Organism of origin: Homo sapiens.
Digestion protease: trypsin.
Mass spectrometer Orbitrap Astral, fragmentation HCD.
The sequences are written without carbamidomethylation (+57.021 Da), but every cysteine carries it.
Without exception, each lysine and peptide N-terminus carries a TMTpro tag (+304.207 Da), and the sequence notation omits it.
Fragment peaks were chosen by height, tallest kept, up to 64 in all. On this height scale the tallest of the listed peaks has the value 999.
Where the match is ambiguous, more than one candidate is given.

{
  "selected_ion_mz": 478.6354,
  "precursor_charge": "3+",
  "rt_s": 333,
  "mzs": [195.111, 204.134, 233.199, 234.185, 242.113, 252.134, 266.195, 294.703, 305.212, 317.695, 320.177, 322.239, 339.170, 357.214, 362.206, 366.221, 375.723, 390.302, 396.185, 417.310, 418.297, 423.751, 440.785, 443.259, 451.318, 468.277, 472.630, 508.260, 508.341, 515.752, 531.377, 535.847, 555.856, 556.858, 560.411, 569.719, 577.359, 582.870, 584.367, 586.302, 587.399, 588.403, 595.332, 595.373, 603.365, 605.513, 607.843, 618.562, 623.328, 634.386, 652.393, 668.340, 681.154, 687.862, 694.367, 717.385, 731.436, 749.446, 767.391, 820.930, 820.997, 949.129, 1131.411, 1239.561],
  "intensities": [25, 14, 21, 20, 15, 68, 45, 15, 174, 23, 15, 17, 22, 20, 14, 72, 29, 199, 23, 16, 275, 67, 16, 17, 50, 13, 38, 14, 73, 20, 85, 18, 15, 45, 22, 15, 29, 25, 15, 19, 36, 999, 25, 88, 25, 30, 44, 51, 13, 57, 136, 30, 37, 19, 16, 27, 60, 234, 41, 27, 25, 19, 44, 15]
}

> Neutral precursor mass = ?
Applying (m/z − 1.00728) × 3 yields 1432.884 Da.

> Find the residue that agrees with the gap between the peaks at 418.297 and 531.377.
It works out to 113.080, which fits leucine or isoleucine (L/I) (residue mass 113.084).

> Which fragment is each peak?
y1	451.318
y2	508.341
y3	595.373
y4	652.393
y5	749.446
y6^2	423.751
b1	418.297
b2	531.377
b3	588.403
y3-H2O	577.359
y4-H2O	634.386
y4-H2O^2	317.695
y5-H2O	731.436
y5-H2O^2	366.221
y7-H2O^2	443.259
a1	390.302
a3	560.411
p-H2O^3	472.630
int PP	195.111
int PGS	242.113
int GPP	252.134
int PPGSG	396.185
intact tag	305.212

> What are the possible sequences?
ILGPPGSGK
P(correct): 0.99

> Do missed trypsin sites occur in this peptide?
Zero.